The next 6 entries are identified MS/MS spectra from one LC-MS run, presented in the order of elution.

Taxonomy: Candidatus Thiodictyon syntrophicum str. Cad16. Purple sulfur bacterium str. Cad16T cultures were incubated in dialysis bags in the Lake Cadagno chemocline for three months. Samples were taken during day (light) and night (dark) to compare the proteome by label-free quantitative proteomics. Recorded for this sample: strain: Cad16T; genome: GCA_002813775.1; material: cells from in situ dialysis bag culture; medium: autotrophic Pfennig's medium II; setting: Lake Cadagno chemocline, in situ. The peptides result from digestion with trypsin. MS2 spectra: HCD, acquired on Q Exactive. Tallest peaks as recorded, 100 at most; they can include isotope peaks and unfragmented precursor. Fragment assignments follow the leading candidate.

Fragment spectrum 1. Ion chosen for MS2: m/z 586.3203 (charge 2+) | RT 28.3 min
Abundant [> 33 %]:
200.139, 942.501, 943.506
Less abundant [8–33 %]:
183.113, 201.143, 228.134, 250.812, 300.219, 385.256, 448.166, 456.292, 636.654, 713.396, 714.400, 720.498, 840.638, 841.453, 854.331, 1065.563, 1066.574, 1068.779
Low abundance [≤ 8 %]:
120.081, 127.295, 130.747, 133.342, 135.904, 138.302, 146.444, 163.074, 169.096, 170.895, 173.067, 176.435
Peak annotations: 385.256 y_3 +PIR, 456.292 y_4 +A, 713.396 y_6 +EQ, 841.453 y_7 +Q, 942.501 y_8 +T, 228.134 b_2 +NL, 200.139 a_2, 169.096 internal AP, 201.143 a_2+i, 714.400 y_6+i, 943.506 y_8+i
Ranking: {"NLTQEQAPIR selected as M+2": 0.99}
Mods: none
Calculated mass: 1168.6200 Da
Share of listed intensity explained: 64%
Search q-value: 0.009
Residues whose order the peaks leave open: N1-L2, E5-Q6, P8-R10

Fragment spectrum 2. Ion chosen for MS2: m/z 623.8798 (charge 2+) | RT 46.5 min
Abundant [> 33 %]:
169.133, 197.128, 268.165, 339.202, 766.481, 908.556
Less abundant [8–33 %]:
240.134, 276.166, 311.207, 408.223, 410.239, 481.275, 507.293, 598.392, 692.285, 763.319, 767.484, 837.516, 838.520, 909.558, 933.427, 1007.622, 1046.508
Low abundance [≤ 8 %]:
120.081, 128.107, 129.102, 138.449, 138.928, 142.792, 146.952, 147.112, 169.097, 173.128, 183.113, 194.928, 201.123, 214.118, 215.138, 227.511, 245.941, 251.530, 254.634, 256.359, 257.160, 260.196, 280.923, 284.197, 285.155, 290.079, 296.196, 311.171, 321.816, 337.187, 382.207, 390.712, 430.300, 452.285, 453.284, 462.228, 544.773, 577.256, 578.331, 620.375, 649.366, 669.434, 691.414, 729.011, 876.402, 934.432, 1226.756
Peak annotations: 147.112 y_1 +K, 260.196 y_2 +I, 430.300 y_4 +AV, 598.392 y_6 +PA, 669.434 y_7 +A, 766.481 y_8 +P, 837.516 y_9 +A, 908.556 y_10 +A, 1007.622 y_11 +V, 240.134 b_3 +AAP, 339.202 b_4 +V, 410.239 b_5 +A, 481.275 b_6 +A, 578.331 b_7 +P, 649.366 b_8 +A, 129.102 y_1-H2O, 311.207 a_4, 453.284 a_6, 169.097 internal AP, 169.133 internal PV-CO, 197.128 internal PV, 268.165 internal APV, 284.197 internal AVI, 311.171 internal AAPA, 337.187 internal APAP, 408.223 internal PAPAA, 452.285 internal PAAVI, 507.293 internal PVAAPA, 767.484 y_8+i, 838.520 y_9+i, 909.558 y_10+i
Ranking: {"AAPVAAPAPAAVIK": 0.99}
Mods: none
Calculated mass: 1245.7445 Da
Share of listed intensity explained: 75%
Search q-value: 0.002
Residues whose order the peaks leave open: A1-P3, P9-A10, A11-V12

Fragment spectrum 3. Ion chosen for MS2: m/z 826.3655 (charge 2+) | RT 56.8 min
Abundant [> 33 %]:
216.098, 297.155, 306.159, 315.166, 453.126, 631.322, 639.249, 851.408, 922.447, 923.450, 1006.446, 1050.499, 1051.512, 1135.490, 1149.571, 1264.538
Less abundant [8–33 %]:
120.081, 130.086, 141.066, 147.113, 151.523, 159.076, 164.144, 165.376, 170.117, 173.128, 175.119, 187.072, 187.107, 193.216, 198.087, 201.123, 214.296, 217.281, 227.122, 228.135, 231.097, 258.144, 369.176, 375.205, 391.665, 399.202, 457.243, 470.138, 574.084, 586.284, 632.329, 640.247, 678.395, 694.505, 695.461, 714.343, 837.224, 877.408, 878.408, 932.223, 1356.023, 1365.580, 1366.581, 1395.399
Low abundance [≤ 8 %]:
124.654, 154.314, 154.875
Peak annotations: 147.113 y_1 +K, 457.243 y_3 +FY, 586.284 y_4 +E, 714.343 y_5 +Q, 877.408 y_6 +Y, 1006.446 y_7 +E, 1135.490 y_8 +E, 1264.538 y_9 +E, 1365.580 y_10 +T, 187.072 b_2 +AD, 130.086 y_1-NH3, 369.176 b_4-H2O, 159.076 a_2, 258.144 a_3, 120.081 imm F, 878.408 y_6+i, 1366.581 y_10+i
Ranking: {"ADVTEEEYQEFYK selected as M+1": 0.99}
Mods: none
Calculated mass: 1649.7097 Da
Share of listed intensity explained: 23%
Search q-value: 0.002
Residues whose order the peaks leave open: A1-D2, F11-Y12

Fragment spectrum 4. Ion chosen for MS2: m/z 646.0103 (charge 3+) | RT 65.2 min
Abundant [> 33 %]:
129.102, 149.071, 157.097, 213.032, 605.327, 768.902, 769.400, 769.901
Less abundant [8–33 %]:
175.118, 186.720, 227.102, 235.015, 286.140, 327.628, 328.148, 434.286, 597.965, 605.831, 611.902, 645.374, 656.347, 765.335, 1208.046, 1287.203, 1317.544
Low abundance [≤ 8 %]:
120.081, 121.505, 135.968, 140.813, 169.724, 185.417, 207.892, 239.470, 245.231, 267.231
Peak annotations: 175.118 y_1 +R, 605.327 y_10^2, 768.902 y_13^2 +PET, 157.097 b_2 +GV, 286.140 b_3 +E, 129.102 a_2, 328.148 internal PET, 605.831 y_10^2+i, 769.400 y_13^2+i, 769.901 y_13^2+2i
Ranking: {"GVELPETPPWVAAEQRR selected as M+1": 0.90}
Mods: none
Calculated mass: 1934.0010 Da
Share of listed intensity explained: 57%
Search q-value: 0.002
Residues whose order the peaks leave open: G1-V2, P5-T7, P8-R16

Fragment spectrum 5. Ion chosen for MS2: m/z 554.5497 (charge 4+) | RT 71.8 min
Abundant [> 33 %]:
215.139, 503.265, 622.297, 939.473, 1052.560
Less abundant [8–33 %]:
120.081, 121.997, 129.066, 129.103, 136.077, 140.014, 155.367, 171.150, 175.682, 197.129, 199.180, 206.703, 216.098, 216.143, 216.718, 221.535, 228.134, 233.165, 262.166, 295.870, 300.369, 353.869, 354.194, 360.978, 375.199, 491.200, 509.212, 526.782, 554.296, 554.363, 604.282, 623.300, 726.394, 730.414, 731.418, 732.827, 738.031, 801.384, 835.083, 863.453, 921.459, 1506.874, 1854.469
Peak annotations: 503.265 y_4, 939.473 y_8, 1052.560 y_9 +I, 526.782 y_9^2, 509.212 b_4, 622.297 b_5 +L, 129.103 y_1-H2O, 921.459 y_8-H2O, 491.200 b_4-H2O, 604.282 b_5-H2O, 554.296 parent^4, 623.300 b_5+i
Ranking: {"EQHNLIVTNLIGELHPQMK selected as M+1": 0.90}
Mods: none
Calculated mass: 2213.1627 Da
Share of listed intensity explained: 40%
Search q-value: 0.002
Residues whose order the peaks leave open: E1-N4, I6-L10, G12-H15, P16-K19

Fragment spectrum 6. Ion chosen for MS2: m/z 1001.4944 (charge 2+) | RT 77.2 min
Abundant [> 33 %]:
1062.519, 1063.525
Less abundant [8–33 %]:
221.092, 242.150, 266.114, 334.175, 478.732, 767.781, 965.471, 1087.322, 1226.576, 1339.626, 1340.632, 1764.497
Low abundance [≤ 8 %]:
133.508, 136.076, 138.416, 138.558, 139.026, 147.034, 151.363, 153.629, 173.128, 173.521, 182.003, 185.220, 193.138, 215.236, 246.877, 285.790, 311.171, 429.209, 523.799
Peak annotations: 965.471 y_9, 1062.519 y_10 +P, 1339.626 y_12 +NY, 221.092 b_2 +GY, 334.175 b_3 +L, 242.150 internal LQ, 136.076 imm Y, 1063.525 y_10+i, 1340.632 y_12+i
Ranking: {"GYLQSINYPGGESLAFER selected as M+1": 0.90}
Mods: none
Calculated mass: 1999.9640 Da
Share of listed intensity explained: 60%
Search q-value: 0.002
Residues whose order the peaks leave open: G1-Y2, Q4-I6, N7-Y8, G10-R18